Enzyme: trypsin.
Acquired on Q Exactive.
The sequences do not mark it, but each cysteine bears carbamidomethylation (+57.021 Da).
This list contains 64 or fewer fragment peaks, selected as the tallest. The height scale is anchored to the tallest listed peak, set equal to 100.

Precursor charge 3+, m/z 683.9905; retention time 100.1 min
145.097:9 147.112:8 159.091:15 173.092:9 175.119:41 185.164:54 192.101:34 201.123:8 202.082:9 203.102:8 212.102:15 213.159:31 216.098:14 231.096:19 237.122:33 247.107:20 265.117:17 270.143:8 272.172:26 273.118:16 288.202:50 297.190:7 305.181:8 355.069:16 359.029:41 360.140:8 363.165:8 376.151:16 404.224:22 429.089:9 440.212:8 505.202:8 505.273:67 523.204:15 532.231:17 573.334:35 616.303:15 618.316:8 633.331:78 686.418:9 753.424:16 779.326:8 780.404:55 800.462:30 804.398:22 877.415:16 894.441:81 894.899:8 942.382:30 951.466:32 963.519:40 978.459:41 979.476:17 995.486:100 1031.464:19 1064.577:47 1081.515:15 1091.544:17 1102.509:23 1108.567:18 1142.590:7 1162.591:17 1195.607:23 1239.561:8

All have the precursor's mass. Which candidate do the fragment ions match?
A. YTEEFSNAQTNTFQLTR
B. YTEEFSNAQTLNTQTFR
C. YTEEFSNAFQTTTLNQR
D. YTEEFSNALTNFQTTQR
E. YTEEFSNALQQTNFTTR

Final answer: D, YTEEFSNALTNFQTTQR. Match counts for b and y ions: 5 for A, 5 for B, 5 for C, 11 for D and 6 for E.

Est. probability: 0.99
Annotated peaks: y1 = 175.119; y3 = 404.224; y4 = 505.273; y5 = 633.331; y6 = 780.404; y7 = 894.441; y8 = 995.486; y9 = 1108.567; b2 = 265.117; b4 = 523.204; b8 = 942.382; y5-17 = 616.303; y7-17 = 877.415; y8-17 = 978.459; y9-17 = 1091.544; y10-17 = 1162.591; b2-18 = 247.107; b3-18 = 376.151; a2 = 237.122; internal SN = 202.082; internal TT = 203.102; internal TN = 216.098; internal TE = 231.096; internal SNA = 273.118; internal TEE = 360.140; internal TNF = 363.165
Likely also present: LVIPGGIDTHTHM(ox)QLPFM(ox)GTHAVDDFYSGTK, charge 5, m/z 684.33; its peaks: y1 = 147.112; b2 = 213.159; y3 = 305.181; y9 = 1031.464; y10 = 1102.509; y11 = 1239.561